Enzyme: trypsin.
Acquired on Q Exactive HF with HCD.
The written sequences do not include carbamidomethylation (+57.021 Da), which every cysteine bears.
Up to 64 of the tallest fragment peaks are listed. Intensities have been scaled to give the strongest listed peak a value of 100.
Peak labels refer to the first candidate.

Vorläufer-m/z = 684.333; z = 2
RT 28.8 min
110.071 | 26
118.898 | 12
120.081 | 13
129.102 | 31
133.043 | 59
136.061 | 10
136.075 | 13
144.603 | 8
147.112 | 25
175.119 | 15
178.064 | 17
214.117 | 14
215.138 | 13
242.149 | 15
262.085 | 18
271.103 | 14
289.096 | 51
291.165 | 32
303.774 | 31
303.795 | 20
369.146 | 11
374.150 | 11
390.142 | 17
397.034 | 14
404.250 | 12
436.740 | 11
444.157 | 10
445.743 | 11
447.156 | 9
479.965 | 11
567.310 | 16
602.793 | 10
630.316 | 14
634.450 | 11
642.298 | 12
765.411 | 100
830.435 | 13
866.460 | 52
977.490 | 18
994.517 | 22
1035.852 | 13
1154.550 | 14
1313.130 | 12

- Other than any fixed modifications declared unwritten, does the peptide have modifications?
  Modifications to report: none.

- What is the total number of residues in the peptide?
  It has 13 residues.

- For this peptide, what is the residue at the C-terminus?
  Lysine, K.

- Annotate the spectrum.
  147.11 y1, 291.17 y3, 404.25 y4, 567.31 y5, 765.41 y7, 866.46 y8, 994.52 y9, 1154.55 y10, 214.12 b3, 374.15 b4, 129.10 y1-H2O, 977.49 y9-NH3, 390.14 internal CQT, 133.04 C(cam) immonium, 136.08 Y immonium

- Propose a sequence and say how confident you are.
  GGVCQTPTYLSGK 99%

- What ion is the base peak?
  Peak at m/z 765.411, assigned y7: the last 7 residues (PTYLSGK), charge 1+.